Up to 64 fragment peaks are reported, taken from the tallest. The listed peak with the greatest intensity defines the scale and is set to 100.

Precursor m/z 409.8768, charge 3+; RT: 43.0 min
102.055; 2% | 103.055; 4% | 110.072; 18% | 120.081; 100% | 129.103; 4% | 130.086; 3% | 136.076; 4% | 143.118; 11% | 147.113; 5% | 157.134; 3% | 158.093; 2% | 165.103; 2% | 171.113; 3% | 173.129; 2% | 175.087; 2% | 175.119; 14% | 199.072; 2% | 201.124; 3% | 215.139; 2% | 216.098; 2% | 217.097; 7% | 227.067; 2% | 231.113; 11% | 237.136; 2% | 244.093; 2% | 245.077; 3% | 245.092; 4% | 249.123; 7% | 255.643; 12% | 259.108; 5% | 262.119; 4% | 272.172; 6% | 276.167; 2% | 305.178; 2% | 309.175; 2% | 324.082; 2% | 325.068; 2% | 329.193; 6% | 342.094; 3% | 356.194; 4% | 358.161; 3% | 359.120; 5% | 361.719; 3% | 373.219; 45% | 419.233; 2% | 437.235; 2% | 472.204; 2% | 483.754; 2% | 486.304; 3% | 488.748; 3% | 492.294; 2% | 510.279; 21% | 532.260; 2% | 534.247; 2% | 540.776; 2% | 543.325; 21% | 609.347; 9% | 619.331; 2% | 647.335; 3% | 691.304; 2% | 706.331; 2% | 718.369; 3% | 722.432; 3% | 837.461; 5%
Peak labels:
- 102.055: immonium E
- 110.072: immonium H
- 120.081: immonium F
- 158.093: y1-NH3
- 175.119: y1
- 216.098: int(NE-CO)
- 227.067: int(ED-H2O)
- 237.136: int(VH)
- 244.093: int(NE)
- 245.077: int(ED)
- 245.092: b2-NH3
- 255.643: y4 2+
- 262.119: b2
- 276.167: y2
- 305.178: y5 2+
- 356.194: y3-NH3
- 358.161: int(EDL)
- 359.120: int(NED)
- 361.719: y6 2+
- 373.219: y3
- 419.233: y7 2+
- 472.204: int(NEDL)
- 483.754: y8 2+
- 510.279: y4
- 532.260: y9-NH3 2+
- 540.776: y9 2+
- 609.347: y5
- 722.432: y6
- 837.461: y7
Call: FNEDLVHPTR (confidence 0.99)
Mods: none | Molecular formula: C54H82N16O17 | Calculated mass: 1226.6044 Da | Precursor error: +3.4 ppm | Bonds covered: 9 of 9 | Observed mass: 1226.609 Da | Residues whose order the peaks leave open: none

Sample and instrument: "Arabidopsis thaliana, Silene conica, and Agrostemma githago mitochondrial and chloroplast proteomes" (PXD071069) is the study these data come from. Experimental condition: organism: Arabidopsis thaliana; strain: Col-0; material: purified chloroplasts from rosette leaves; time: about 9 weeks after sowing; medium: potting mix, short day (10 h light); extract: PreOmics iST lysis, S-trap tryptic digest. Enzymatic digestion was performed using trypsin. Run on Q Exactive HF, fragmented with HCD.